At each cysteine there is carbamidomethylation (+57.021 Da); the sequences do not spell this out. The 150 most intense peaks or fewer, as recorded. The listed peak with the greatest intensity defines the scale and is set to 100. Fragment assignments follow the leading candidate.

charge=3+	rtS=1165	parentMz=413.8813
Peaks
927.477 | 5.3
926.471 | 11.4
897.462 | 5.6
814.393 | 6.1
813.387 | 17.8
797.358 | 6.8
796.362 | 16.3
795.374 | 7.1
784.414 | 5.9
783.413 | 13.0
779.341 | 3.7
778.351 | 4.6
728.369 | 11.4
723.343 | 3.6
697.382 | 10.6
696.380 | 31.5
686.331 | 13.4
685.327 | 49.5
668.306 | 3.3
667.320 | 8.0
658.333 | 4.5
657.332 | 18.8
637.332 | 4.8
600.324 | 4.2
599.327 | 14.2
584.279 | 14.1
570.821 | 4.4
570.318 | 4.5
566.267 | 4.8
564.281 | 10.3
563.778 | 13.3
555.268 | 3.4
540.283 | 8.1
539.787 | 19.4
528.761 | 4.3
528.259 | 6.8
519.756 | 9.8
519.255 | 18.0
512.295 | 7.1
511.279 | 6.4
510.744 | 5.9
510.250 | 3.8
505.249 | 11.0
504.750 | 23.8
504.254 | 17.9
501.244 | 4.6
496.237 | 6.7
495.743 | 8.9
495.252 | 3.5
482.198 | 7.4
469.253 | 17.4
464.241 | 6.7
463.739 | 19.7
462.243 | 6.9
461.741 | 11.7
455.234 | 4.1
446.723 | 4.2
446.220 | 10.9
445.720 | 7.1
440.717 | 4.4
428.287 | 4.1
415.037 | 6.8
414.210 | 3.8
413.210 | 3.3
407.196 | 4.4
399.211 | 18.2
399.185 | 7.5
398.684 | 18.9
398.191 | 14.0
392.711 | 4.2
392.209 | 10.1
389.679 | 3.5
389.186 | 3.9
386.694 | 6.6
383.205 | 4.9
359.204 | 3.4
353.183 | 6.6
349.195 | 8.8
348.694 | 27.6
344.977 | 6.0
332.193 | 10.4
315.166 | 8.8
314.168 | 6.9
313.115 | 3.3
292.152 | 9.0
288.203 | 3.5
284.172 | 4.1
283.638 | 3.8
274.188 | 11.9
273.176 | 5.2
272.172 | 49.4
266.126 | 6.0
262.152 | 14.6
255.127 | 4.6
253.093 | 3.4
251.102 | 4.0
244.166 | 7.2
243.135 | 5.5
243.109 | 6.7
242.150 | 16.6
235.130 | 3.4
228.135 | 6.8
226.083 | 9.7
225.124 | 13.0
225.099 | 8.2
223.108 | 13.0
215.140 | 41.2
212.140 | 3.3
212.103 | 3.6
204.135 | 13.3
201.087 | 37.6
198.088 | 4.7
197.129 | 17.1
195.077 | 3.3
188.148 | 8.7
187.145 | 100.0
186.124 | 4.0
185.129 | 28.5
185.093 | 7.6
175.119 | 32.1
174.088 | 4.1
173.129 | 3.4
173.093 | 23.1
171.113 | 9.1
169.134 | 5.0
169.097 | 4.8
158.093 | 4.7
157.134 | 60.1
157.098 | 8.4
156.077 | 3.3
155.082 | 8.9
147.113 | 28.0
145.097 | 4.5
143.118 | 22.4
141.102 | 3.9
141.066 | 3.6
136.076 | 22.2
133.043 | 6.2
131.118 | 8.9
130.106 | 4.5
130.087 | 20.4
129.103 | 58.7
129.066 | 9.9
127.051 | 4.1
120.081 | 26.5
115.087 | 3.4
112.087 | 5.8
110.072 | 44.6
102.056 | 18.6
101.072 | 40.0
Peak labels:
y1	147.113
y2	204.135
y3	332.193
y4	469.253
y4^2	235.130
y5	584.279
y6	685.327
y7	813.387
y7^2	407.196
y8	926.471
y8^2	463.739
y9^2	528.259
y10^2	563.778
b2	185.129
b3	314.168
y1-H2O	129.103
y1-NH3	130.087
y2-H2O	186.124
y3-NH3	315.166
y5-H2O	566.267
y5-H2O^2	283.638
y6-H2O	667.320
y6-NH3	668.306
y7-H2O	795.374
y7-NH3	796.362
y7-H2O^2	398.191
y7-NH3^2	398.684
y9-H2O^2	519.255
y10-NH3^2	555.268
b8-H2O^2	445.720
b8-NH3^2	446.220
a2	157.134
int(QTDH)	482.198
imm. Q	101.072
imm. E	102.056
imm. H	110.072
y1-H2O iso1	130.106
y7-NH3^2 iso1	399.185
b8-NH3^2 iso1	446.723
y8^2 iso1	464.241
y9-H2O^2 iso1	519.756
y9^2 iso1	528.761
y10^2 iso1	564.281
y6 iso1	686.331
y7-NH3 iso1	797.358
y7 iso1	814.393
y8 iso1	927.477
Plausible peptides: {"LAELQTDHQGK": "99%"}
Chemical formula: C52H86N16O19; Calculated mass: 1238.6255 Da; Mass error: -2.8 ppm; Matched intensity: 39%; Cleavages seen: 10 of 10; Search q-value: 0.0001; Protein match: Dipeptidyl peptidase 9 (Dpp9, Q8BVG4); Protein positions: 318-328; Organism: Mus musculus; Observed mass: 1238.622 Da; Stretches of unproven order: none

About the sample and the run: Sample organism: Mus musculus. Sample conditions: strain: T. gondii ME49 expressing GFP and luciferase; material: bone marrow-derived dendritic cells; treatment: Toxoplasma gondii infection; time: 2 h post-infection. The proteins were cleaved with trypsin. Precursors were fragmented using HCD; instrument: Q Exactive HF.